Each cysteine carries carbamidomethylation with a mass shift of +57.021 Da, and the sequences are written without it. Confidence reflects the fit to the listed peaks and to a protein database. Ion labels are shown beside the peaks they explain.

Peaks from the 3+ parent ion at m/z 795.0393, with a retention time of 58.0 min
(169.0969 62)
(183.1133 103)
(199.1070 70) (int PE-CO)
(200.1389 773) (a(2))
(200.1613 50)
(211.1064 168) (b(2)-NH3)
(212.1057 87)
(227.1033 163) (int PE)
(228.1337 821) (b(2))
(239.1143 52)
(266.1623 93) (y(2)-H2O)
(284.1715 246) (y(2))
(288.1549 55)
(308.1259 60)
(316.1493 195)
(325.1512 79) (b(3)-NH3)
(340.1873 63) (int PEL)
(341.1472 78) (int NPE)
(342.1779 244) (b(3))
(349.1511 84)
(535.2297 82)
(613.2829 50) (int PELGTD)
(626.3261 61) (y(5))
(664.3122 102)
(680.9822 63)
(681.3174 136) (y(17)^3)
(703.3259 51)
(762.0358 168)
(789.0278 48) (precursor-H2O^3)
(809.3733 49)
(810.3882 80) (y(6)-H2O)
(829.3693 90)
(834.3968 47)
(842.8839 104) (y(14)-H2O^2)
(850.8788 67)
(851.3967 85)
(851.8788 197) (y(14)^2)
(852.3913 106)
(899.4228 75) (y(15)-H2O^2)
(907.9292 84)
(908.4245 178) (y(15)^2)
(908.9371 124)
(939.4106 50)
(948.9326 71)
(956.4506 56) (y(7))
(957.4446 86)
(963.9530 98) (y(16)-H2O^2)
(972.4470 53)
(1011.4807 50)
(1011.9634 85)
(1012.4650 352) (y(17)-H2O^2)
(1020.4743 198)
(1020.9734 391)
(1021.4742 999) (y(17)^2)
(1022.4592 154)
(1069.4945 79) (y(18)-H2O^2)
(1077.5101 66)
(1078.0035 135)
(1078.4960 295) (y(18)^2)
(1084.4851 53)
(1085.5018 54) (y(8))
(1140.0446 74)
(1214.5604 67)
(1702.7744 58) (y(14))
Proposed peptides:
1. NLNPELGTDTDKEQW(ox)NEVHK | 0.40
Precursor neutral mass: 2382.096 Da

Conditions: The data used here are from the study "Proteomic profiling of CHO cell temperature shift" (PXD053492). Derived from Cricetulus griseus. Sample conditions: strain: CHO-K1 (monoclonal antibody producing); material: cells; medium: SFM-II; treatment: temperature shift to 31 °C. Peptides were generated by digestion with trypsin. Fragmentation: HCD; instrument: Orbitrap Eclipse.